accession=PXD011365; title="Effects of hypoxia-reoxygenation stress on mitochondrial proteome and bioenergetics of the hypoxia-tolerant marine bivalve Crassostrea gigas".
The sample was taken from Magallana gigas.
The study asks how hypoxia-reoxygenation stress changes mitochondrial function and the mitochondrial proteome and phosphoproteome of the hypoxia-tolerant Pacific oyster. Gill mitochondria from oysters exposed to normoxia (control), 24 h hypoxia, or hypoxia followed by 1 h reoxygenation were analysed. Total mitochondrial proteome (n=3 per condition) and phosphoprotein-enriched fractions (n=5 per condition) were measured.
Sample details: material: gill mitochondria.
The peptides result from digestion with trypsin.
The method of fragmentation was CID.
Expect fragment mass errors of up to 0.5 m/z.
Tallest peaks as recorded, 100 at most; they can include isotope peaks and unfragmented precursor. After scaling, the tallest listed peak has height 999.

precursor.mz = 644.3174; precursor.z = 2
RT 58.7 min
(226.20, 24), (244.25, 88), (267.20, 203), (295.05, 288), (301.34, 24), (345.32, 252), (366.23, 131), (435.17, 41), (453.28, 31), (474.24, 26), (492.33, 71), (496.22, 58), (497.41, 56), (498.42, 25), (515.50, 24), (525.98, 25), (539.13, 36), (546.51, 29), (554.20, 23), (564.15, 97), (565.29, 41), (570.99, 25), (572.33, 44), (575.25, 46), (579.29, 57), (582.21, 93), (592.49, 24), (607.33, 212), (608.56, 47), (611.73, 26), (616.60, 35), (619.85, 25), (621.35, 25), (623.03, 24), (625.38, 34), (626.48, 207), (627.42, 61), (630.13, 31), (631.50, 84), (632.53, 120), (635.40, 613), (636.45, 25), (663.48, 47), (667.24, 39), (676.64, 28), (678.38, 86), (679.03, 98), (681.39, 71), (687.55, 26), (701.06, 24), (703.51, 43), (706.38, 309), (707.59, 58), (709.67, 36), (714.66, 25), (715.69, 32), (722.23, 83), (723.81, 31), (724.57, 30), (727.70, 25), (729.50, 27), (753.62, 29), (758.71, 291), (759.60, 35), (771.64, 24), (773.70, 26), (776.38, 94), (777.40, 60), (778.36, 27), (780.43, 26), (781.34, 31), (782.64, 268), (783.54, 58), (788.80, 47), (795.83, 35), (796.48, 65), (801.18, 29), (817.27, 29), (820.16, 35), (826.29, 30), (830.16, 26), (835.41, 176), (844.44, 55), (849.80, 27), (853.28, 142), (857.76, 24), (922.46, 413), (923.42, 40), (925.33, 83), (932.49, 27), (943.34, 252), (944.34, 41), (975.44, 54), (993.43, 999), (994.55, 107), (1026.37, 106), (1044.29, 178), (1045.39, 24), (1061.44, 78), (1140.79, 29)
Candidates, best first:
1. FFASQ[Deamidated]VDFTPK: 99%
Modified residues: deamidation on Q5 | Molecular formula: C62H86N12O18 | Calculated monoisotopic mass: 1286.6183 Da | Share of listed intensity explained: 58% | Neutral mass: 1286.620 Da | Order not fixed by the main ion series: P10-K11
Peak annotations:
- 244.25: y2
- 267.20: a2
- 295.05: b2
- 345.32: y3
- 366.23: b3
- 435.17: b4-H2O
- 453.28: b4
- 474.24: y4-H2O
- 492.33: y4
- 564.15: b5-H2O
- 582.21: b5
- 607.33: y5
- 635.40: precursor-H2O++
- 681.39: b6
- 706.38: y6
- 796.48: b7
- 835.41: y7
- 922.46: y8
- 923.42: y8 isotope
- 925.33: b8-H2O
- 943.34: b8
- 944.34: b8 isotope
- 975.44: y9-H2O
- 993.43: y9
- 994.55: y9 isotope
- 1026.37: b9-H2O
- 1044.29: b9
- 1045.39: b9 isotope